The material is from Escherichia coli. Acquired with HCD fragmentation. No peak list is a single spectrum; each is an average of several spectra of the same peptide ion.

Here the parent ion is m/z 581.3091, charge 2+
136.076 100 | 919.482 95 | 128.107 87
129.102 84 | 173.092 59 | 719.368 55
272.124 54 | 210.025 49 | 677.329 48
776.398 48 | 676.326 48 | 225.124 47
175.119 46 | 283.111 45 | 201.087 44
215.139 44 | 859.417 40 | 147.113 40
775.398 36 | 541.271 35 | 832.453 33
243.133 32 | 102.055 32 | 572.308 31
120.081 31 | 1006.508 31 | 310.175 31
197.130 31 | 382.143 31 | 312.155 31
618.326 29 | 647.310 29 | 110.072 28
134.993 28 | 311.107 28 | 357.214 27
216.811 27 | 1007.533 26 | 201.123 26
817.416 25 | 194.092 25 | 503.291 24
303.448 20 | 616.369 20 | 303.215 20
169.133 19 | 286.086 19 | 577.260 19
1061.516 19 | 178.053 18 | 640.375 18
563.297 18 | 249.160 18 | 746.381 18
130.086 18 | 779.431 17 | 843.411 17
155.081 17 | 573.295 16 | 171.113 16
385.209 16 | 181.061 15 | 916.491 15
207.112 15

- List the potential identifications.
  (ac)-LSSLTDAEKR - confident, 99%

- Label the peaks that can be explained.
  y1 at 175.119 | y2 at 303.215 | y4 at 503.291 | y5 at 618.326 | y6 at 719.368 | y7 at 832.453 | y8 at 919.482 | y9 at 1006.508 | b2 at 243.133 | b8 at 859.417 | b2-H2O at 225.124 | b3-H2O at 312.155 | a1 at 128.107 | a2 at 215.139 | precursor-H2O(2+) at 572.308 | imm. E at 102.055

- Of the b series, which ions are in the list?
  b2 and b8.

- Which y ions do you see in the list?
  y1, y2, y4, y5, y6, y7, y8 and y9.

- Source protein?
  L-threonine dehydratase catabolic TdcB (tdcB, P0AGF6), residues 66 to 75.

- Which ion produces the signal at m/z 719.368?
  For m/z 719.368, the assignment is y6: the last 6 residues (TDAEKR), charge 1+.